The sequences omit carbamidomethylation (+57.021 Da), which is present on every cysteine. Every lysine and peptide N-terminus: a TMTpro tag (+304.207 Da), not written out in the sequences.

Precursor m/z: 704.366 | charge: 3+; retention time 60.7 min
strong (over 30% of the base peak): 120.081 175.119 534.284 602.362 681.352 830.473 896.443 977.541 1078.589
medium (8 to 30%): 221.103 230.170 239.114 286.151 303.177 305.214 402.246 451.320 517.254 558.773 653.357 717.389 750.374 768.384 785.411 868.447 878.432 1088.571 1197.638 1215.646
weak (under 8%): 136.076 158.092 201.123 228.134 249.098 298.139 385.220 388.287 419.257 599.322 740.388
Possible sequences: {"GGDFSQHTFIDSLVQR": "high"}
Mods: only the fixed ones; Molecular formula: C87[13C]7H144N24[15N]2O29; Backbone bonds with an ion: 13 of 15; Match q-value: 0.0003; Species: Rattus norvegicus; Neutral mass: 2110.076 Da; Stretches of unproven order: G1-G2, S12-L13
Peak identities: 175.119 -> y1 | 303.177 -> y2 | 402.246 -> y3 | 602.362 -> y5 | 717.389 -> y6 | 830.473 -> y7 | 977.541 -> y8 | 1078.589 -> y9 | 1215.646 -> y10 | 419.257 -> b2 | 534.284 -> b3 | 681.352 -> b4 | 768.384 -> b5 | 896.443 -> b6 | 517.254 -> b7++ | 158.092 -> y1-NH3 | 286.151 -> y2-NH3 | 385.220 -> y3-NH3 | 1197.638 -> y10-H2O | 599.322 -> y10-H2O++ | 750.374 -> b5-H2O | 878.432 -> b6-H2O | 558.773 -> b8-H2O++ | 653.357 -> a4 | 740.388 -> a5 | 868.447 -> a6 | 201.123 -> internal SL | 221.103 -> internal HT-H2O | 228.134 -> internal VQ | 239.114 -> internal HT | 120.081 -> imm. F | 305.214 -> cleaved tag

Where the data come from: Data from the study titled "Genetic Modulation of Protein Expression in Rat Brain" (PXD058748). Taxonomy: Rattus norvegicus. Conditions of this sample: material: whole brain. enzyme=trypsin. How were the spectra acquired? On Orbitrap Fusion, using HCD.